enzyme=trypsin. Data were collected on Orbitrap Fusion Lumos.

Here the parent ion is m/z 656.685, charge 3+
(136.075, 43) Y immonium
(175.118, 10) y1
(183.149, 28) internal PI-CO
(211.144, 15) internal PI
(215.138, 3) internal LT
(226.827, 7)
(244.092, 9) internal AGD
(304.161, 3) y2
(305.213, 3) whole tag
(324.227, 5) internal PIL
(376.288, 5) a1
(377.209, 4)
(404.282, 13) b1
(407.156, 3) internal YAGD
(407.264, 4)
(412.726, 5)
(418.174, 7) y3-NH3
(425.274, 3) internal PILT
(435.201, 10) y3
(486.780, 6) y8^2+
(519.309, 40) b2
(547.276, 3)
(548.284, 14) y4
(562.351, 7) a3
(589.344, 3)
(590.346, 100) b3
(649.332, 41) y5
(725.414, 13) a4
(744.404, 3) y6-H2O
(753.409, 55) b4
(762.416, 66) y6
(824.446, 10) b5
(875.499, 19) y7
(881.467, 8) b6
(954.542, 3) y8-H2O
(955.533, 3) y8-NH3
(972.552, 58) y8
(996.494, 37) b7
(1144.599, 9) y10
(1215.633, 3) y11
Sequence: (tmtpro)-VDAYAGDPILTLMER 0.99
Molecular formula: C81[13C]7H143N19[15N]2O27S; Explained intensity: 96%; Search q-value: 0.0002; Neutral mass: 1967.033 Da